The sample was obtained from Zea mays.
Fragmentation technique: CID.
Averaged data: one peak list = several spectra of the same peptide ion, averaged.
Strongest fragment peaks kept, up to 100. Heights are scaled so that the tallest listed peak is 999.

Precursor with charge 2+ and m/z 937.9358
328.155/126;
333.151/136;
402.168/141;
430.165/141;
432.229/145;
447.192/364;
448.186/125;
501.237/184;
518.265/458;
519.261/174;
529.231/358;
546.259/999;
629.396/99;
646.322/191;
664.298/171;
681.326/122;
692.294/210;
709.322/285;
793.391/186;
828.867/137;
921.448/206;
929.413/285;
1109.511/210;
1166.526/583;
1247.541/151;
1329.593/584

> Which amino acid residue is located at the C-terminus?
Arginine [R].

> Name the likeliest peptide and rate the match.
- FANNVYGGMQFVDWAR (prob. 99%)

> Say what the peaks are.
y3 +WAR 432.229
y5 +VD 646.322
y6 +F 793.391
y7 +Q 921.448
y9 +GM 1109.511
y10 +G 1166.526
y11 +Y 1329.593
y14++ +NNV 828.867
b3 +FAN 333.151
b4 +N 447.192
b5 +V 546.259
b6 +Y 709.322
b4-NH3 430.165
b5-NH3 529.231
b6-NH3 692.294
a5 518.265
a6 681.326
p-NH3++ 929.413
int NNV 328.155
a5 iso1 519.261

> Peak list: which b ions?
b3, b4, b5 and b6.

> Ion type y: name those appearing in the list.
y3, y5, y6, y7, y9, y10, y11 and y14.

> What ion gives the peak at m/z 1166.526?
Ion: y10. m/z: 1166.526. Corresponds to the last 10 residues (GGMQFVDWAR), charge 1+.